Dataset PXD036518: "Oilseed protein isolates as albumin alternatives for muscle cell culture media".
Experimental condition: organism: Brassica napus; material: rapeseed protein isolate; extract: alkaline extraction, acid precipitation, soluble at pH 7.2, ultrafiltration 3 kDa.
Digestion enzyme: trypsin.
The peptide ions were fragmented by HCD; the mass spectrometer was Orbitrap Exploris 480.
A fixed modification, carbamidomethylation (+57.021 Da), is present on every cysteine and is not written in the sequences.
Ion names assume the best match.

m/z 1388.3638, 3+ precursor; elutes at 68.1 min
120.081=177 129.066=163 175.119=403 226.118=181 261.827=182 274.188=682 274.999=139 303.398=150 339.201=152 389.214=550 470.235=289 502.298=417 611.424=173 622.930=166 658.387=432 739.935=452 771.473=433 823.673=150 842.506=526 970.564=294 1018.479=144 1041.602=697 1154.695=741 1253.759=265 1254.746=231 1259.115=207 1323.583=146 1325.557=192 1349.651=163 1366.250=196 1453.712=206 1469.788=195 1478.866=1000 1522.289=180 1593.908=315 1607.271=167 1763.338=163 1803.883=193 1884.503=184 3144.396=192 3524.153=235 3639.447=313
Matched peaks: 120.081 is immonium F | 129.066 is internal AG | 175.119 is y1 | 226.118 is internal PQ | 274.188 is y2 | 389.214 is y3 | 470.235 is b5 | 502.298 is y4 | 658.387 is y5 | 739.935 is y13 2+ | 771.473 is y6 | 842.506 is y7 | 970.564 is y8 | 1041.602 is y9 | 1154.695 is y10 | 1253.759 is y11 | 1478.866 is y13 | 1593.908 is y14
Match: LAGNNPQGGSQQQQQQQQNMLSGFDPQVLAQALK[+27.9949]IDVR
Match confidence: 0.40
Other contenders: anything else, probability 0.60